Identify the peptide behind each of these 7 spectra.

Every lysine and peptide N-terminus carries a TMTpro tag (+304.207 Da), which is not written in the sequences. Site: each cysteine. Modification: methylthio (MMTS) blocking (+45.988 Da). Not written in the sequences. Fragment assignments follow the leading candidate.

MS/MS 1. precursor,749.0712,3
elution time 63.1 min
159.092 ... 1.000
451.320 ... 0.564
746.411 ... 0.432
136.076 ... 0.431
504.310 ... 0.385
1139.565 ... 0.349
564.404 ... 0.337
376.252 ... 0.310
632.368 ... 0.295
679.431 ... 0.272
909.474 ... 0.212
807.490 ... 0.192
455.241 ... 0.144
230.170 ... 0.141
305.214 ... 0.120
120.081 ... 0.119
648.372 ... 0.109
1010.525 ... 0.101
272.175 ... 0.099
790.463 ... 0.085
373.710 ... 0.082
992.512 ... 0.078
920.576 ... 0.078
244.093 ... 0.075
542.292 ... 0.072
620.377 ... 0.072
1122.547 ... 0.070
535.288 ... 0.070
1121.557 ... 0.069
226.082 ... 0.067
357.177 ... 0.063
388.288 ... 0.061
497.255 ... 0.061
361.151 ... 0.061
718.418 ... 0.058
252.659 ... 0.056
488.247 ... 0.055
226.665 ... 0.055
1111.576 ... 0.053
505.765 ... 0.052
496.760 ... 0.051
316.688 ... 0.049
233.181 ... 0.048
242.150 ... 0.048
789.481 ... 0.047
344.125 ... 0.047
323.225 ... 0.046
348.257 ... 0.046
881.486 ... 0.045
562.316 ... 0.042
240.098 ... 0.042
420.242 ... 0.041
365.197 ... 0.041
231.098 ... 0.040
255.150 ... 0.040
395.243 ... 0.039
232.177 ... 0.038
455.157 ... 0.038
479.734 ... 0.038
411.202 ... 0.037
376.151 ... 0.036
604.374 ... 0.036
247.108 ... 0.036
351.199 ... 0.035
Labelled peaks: {"451.32": "y1+ +K", "564.40": "y2+ +L", "679.43": "y3+ +D", "807.49": "y4+ +Q", "920.58": "y5+ +L", "376.25": "b1+ +A", "504.31": "b2+ +Q", "632.37": "b3+ +Q", "746.41": "b4+ +N", "909.47": "b5+ +Y", "1010.53": "b6+ +T", "1139.57": "b7+ +E", "789.48": "y4-H2O+", "790.46": "y4-NH3+", "395.24": "y4-H2O++", "992.51": "b6-H2O+", "1121.56": "b7-H2O+", "1122.55": "b7-NH3+", "348.26": "a1+", "604.37": "a3+", "718.42": "a4+", "881.49": "a5+", "1111.58": "a7+", "231.10": "int TE", "242.15": "int LQ", "244.09": "int QD", "357.18": "int LQD", "136.08": "immonium Y", "159.09": "immonium W", "305.21": "whole tag"}
Interpretation: AQQNYTEWLQDLK, 0.99
Mods: only the fixed ones; Calculated mass: 2244.2036 Da; Backbone bonds with an ion: 12 of 12

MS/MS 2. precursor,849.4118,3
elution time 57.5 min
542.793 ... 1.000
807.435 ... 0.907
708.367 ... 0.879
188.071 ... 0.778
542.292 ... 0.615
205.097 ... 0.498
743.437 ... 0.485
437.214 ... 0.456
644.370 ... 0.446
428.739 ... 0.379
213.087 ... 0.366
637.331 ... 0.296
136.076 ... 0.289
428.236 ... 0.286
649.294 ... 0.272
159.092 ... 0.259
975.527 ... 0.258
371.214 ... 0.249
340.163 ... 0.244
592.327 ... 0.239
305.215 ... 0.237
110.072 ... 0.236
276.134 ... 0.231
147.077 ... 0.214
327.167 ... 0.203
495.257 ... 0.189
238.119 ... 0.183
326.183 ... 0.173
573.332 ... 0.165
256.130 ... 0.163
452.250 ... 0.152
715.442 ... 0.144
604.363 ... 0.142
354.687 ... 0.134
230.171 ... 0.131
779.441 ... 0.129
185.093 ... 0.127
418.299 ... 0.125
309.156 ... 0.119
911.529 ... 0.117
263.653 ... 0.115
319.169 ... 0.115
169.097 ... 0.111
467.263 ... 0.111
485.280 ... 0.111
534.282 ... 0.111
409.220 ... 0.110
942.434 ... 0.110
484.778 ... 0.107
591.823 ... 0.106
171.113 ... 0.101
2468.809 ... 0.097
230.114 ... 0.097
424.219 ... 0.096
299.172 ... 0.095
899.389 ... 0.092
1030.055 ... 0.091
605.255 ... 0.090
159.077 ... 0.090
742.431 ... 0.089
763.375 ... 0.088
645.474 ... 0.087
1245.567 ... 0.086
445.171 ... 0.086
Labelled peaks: {"205.10": "y1+ +W", "276.13": "y2+ +A", "452.25": "b1+ +M[Oxidation]", "637.33": "b3+ +GQ", "708.37": "b4+ +A", "807.44": "b5+ +V", "975.53": "b7+ +PA", "573.33": "b3-CH4SO+", "644.37": "b4-CH4SO+", "743.44": "b5-CH4SO+", "911.53": "b7-CH4SO+", "779.44": "a5+", "230.11": "int TGA", "238.12": "int PTG-H2O", "256.13": "int PTG", "299.17": "int QAV", "309.16": "int PPGG", "327.17": "int APTG", "340.16": "int PGGQ", "424.22": "int PAPTG", "437.21": "int PPGGQ", "495.26": "int PAPTGA", "605.26": "int PDYSAA", "136.08": "immonium Y", "159.09": "immonium W", "305.22": "whole tag"}
Interpretation: M[Oxidation]GQAVPAPTGAPPGGQPDYSAAW, 0.90
Mods: oxidation on M1; Calculated mass: 2545.2232 Da; Backbone bonds with an ion: 7 of 22

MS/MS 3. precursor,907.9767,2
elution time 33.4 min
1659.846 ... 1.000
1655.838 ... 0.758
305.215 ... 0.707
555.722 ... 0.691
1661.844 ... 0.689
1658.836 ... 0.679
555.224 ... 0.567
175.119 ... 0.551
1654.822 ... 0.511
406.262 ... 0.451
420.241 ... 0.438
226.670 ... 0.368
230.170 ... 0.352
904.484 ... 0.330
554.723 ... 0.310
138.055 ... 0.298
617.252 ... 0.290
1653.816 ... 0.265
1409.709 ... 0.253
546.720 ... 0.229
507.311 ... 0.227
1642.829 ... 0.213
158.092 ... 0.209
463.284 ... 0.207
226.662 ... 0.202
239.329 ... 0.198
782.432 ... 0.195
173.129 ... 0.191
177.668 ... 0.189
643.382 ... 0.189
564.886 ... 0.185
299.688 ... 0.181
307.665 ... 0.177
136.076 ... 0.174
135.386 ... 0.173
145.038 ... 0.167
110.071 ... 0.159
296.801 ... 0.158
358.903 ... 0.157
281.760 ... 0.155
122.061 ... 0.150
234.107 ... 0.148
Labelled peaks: {"175.12": "y1+ +R", "904.48": "y8+", "1409.71": "y12+", "406.26": "b1+ +T", "507.31": "b2+ +T", "782.43": "b4+ +FQ", "158.09": "y1-NH3+", "305.22": "whole tag"}
Interpretation: TTFQENTQSISVR, 0.85; alternatively other, 0.15
Mods: only the fixed ones; Calculated mass: 1813.9495 Da; Backbone bonds with an ion: 5 of 12

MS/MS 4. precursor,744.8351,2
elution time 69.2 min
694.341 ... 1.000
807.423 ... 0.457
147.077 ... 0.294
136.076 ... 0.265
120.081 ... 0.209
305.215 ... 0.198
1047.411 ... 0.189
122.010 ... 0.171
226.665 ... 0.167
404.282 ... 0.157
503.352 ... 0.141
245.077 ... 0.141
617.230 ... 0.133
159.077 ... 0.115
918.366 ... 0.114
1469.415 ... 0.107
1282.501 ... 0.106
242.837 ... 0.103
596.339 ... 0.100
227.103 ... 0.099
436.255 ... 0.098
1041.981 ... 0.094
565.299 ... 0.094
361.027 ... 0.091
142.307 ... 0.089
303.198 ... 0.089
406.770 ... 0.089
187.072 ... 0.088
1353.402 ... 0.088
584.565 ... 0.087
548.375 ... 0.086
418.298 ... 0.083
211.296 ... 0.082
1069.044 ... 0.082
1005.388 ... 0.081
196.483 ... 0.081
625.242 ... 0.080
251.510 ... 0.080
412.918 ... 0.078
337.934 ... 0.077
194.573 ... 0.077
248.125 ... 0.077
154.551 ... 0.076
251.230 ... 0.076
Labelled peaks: {"147.08": "y2+ +GA", "248.13": "y3+ +T", "436.26": "b1+ +M", "565.30": "b2+ +E", "694.34": "b3+ +E", "807.42": "b4+ +I", "305.22": "whole tag"}
Interpretation: MEEIVEGCTGA, 0.99
Mods: only the fixed ones; Calculated mass: 1487.6631 Da; Backbone bonds with an ion: 6 of 10

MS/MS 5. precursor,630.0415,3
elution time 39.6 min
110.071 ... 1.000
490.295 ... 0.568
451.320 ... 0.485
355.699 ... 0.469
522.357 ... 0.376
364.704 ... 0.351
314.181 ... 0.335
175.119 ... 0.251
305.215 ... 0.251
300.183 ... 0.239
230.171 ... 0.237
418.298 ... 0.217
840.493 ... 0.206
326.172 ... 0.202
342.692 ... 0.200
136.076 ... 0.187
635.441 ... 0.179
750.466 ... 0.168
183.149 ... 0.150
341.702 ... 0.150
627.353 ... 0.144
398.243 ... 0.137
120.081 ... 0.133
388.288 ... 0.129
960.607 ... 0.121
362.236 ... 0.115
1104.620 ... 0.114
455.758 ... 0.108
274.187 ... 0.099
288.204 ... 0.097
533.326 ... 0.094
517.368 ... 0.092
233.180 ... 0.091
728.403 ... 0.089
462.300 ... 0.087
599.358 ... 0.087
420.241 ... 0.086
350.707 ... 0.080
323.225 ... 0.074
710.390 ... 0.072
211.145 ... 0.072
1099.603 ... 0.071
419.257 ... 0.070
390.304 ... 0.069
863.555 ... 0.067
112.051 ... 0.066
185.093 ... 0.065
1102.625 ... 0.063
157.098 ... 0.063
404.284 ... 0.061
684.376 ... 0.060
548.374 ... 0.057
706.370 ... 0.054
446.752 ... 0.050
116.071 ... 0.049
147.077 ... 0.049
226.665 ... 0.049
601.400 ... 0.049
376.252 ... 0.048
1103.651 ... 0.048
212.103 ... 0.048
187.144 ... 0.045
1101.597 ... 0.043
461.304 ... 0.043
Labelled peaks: {"451.32": "y1+ +K", "522.36": "y2+ +A", "635.44": "y3+ +L", "750.47": "y4+ +D", "863.56": "y5+ +L", "960.61": "y6+ +P", "362.24": "b1+ +G", "490.30": "b2+ +Q", "627.35": "b3+ +H", "314.18": "b3++", "728.40": "b4+ +T", "364.70": "b4++", "710.39": "b4-H2O+", "355.70": "b4-H2O++", "455.76": "b6-H2O++", "462.30": "a2+", "599.36": "a3+", "157.10": "int SP-CO", "183.15": "int PL-CO", "185.09": "int SP", "211.15": "int PL", "326.17": "int PLD", "110.07": "immonium H", "305.22": "whole tag"}
Interpretation: GQHTISPLDLAK, 0.99
Mods: only the fixed ones; Calculated mass: 1887.1075 Da; Backbone bonds with an ion: 10 of 11

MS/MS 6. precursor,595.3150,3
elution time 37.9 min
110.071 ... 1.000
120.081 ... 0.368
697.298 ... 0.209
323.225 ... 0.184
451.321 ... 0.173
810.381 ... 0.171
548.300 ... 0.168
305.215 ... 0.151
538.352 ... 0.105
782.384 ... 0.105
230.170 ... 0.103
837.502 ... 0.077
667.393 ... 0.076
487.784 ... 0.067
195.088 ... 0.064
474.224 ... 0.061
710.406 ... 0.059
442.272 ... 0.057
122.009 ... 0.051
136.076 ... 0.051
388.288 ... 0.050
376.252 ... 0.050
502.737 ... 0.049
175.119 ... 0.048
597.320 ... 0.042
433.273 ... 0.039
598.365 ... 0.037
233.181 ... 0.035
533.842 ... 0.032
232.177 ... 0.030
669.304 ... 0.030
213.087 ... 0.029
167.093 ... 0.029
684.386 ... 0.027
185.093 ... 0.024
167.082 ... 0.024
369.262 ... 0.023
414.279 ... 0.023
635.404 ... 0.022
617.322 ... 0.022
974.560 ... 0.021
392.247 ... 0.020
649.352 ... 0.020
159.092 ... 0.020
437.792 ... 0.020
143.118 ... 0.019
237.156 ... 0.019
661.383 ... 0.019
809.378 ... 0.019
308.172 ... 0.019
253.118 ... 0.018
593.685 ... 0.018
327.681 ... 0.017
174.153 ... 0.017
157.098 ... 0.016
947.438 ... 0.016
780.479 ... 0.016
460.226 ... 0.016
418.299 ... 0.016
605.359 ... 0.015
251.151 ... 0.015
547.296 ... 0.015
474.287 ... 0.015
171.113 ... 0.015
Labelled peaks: {"451.32": "y1+ +K", "538.35": "y2+ +S", "667.39": "y3+ +E", "780.48": "y4+ +I", "837.50": "y5+ +G", "974.56": "y6+ +H", "487.78": "y6++", "433.27": "b1+ +Q", "548.30": "b2+ +D", "697.30": "b3+ +C", "810.38": "b4+ +L", "947.44": "b5+ +H", "474.22": "b5++", "502.74": "b6++ +G", "669.30": "a3+", "782.38": "a4+", "143.12": "int GI-CO", "167.09": "int HG-CO", "171.11": "int GI", "195.09": "int HG", "251.15": "int LH", "308.17": "int LHG", "110.07": "immonium H", "305.22": "whole tag"}
Interpretation: QDCLHGIESK, 0.99
Mods: only the fixed ones; Calculated mass: 1782.9254 Da; Backbone bonds with an ion: 9 of 9

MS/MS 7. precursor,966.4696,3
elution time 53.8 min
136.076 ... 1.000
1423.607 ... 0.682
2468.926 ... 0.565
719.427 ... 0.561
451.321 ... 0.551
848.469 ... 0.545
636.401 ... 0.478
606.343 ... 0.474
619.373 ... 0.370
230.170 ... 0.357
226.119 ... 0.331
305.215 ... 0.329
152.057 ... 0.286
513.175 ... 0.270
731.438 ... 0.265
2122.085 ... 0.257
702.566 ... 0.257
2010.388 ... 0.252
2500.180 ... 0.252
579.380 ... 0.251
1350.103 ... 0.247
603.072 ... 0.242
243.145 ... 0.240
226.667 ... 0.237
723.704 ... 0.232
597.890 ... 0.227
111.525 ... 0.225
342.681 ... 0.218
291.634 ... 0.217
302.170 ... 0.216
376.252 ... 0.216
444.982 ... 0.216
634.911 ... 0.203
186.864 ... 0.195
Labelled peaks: {"451.32": "y1+ +K", "579.38": "y2+ +Q", "636.40": "y3+ +G", "376.25": "b1+ +A", "606.34": "b3+ +TE", "719.43": "b4+ +L", "848.47": "b5+ +E", "1423.61": "b10+", "619.37": "y3-NH3+", "302.17": "int TSL", "136.08": "immonium Y", "305.22": "whole tag"}
Interpretation: ATELEDDDDDYSSSTSLLGQK, 0.90
Mods: only the fixed ones; Calculated mass: 2896.3959 Da; Backbone bonds with an ion: 8 of 20

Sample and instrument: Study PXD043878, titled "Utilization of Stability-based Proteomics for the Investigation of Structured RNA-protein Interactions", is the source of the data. organism=Homo sapiens. Recorded for this sample: strain: LNCaP; material: nuclear lysate. Peptides were produced with trypsin as the protease. Measured on Orbitrap Exploris 480 (HCD).